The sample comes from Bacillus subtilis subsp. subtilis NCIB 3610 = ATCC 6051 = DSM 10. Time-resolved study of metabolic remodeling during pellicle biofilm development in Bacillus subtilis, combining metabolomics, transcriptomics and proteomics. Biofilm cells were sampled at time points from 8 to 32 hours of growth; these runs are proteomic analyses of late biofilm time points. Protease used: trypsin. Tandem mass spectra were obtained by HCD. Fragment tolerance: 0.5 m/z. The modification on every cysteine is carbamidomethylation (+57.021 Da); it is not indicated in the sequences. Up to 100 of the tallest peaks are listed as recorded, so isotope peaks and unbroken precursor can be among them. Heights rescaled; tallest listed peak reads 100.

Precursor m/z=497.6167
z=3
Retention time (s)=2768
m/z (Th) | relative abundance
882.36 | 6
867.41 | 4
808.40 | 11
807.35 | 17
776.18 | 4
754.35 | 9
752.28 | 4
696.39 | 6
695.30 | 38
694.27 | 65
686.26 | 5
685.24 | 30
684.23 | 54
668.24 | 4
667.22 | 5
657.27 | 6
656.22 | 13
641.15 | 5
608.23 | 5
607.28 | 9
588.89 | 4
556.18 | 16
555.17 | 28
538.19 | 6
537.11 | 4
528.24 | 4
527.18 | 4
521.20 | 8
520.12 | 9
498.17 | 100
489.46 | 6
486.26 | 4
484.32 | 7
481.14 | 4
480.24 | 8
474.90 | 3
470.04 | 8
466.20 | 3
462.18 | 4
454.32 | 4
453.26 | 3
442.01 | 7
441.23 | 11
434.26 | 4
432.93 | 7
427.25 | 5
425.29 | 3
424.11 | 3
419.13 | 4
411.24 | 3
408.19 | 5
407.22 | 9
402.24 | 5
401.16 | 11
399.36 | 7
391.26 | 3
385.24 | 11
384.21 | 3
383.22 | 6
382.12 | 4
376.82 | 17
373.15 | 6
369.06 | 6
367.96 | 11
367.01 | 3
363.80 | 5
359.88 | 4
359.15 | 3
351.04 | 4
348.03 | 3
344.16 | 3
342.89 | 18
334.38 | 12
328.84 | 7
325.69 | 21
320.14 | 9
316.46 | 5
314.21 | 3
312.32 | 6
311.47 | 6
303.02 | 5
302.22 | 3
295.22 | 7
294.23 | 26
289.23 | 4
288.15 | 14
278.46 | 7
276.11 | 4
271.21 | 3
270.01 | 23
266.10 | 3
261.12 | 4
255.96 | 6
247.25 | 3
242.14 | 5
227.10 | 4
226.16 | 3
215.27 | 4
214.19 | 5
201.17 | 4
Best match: GRLNNEISSLIFK
Confidence: confident
Molecular formula: C66H111N19O20; Theoretical neutral mass: 1489.8253 Da; Error: +2.0 ppm; Cleavages seen: 8 of 12; Species: Bacillus subtilis; Measured neutral mass: 1489.828 Da; Order not shown by the fragments: G1-N4, F12-K13
Fragment assignments:
ion	m/z
y2	294.23
y3	407.22
y4	520.12
y5	607.28
y6	694.27
y7	807.35
b4	441.23
b5	555.17
b6	684.23
b6^2	342.89
b7^2	399.36
b9^2	486.26
y2-18	276.11
b4-17	424.11
b5-17	538.19
b6 M+1	685.24
y6 M+1	695.30
y7 M+1	808.40